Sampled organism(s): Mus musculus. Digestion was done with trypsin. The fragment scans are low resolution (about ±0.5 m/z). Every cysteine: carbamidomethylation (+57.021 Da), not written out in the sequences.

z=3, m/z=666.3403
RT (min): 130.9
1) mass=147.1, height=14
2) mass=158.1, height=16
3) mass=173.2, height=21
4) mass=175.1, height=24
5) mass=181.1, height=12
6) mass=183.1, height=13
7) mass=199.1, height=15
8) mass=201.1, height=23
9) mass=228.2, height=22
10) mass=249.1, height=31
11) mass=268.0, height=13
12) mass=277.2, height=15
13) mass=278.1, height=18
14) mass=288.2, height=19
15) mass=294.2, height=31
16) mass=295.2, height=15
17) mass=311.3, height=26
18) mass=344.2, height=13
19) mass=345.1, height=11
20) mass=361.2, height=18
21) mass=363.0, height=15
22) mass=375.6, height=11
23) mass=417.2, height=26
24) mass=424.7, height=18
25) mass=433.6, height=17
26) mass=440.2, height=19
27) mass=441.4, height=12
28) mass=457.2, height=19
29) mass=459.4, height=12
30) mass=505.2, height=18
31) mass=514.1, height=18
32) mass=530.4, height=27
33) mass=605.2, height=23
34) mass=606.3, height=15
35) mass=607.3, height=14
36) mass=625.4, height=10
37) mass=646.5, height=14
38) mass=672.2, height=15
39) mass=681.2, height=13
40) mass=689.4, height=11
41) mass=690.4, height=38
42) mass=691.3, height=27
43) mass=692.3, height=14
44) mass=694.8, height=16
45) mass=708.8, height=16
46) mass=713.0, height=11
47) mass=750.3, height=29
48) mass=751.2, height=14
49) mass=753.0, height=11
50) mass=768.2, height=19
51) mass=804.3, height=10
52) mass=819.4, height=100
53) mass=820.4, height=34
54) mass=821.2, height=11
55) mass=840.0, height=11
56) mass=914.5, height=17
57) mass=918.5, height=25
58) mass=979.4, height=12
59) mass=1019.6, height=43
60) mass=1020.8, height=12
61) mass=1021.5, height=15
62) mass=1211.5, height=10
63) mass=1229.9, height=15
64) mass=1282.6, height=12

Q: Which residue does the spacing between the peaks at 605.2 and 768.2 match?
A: The observed gap, 163.0, agrees with the residue mass of tyrosine (Y), 163.1.

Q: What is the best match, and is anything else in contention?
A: FELNTYPLTVECLELR
ID confidence: confident

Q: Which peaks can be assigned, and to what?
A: 158.1 = y1-NH3, 175.1 = y1, 249.1 = a2, 277.2 = b2, 288.2 = y2, 417.2 = y3, 530.4 = y4, 605.2 = b5, 690.4 = y5, 750.3 = b6-H2O, 751.2 = b6-H2O 13C, 768.2 = b6, 804.3 = y13++, 819.4 = y6, 820.4 = y6 13C, 918.5 = y7, 1019.6 = y8

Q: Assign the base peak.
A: m/z 819.4 = y6; the last 6 residues (ECLELR), charge 1+.